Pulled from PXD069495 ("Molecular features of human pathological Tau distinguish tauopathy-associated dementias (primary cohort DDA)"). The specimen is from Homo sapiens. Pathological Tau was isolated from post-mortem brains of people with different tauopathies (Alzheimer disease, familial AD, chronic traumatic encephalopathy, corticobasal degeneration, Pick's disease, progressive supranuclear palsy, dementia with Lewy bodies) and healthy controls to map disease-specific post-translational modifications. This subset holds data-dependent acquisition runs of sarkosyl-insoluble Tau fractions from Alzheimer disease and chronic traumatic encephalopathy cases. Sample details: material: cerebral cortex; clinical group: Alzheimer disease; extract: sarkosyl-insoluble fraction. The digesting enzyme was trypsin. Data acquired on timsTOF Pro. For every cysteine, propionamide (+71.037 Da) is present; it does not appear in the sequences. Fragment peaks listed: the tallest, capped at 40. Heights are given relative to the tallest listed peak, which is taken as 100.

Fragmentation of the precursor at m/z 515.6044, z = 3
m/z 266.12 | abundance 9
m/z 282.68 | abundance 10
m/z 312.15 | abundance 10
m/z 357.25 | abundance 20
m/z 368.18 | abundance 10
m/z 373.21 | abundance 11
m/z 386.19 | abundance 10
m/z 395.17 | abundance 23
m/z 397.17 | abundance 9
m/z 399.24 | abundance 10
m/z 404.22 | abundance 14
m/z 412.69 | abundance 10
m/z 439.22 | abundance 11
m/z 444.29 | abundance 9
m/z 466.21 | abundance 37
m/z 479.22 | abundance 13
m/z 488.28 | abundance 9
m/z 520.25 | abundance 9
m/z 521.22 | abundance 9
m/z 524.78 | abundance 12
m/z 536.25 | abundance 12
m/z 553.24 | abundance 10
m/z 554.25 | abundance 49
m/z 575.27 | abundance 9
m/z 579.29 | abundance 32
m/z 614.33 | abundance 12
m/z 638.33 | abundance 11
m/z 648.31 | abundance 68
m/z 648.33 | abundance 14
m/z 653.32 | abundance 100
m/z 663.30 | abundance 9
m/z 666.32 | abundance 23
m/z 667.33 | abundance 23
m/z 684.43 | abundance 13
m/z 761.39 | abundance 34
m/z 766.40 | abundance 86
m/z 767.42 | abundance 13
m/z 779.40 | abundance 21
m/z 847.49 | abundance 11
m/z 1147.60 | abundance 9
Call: AGHEALSIIVDEYK
P(correct): 99%
Share of listed intensity explained: 62%
Bonds covered: 9 of 13
Species: Homo sapiens
Observed mass: 1543.791 Da
Residues the ladder does not order: A1-H3, E12-K14
Interpreted peaks:
- b3, 266.12
- b4, 395.17
- y3, 439.22
- b5, 466.21
- y4, 554.25
- b6, 579.29
- a7, 638.33
- b7-H2O, 648.31
- y5, 653.32
- b7, 666.32
- b8-H2O, 761.39
- y6, 766.40
- b8, 779.40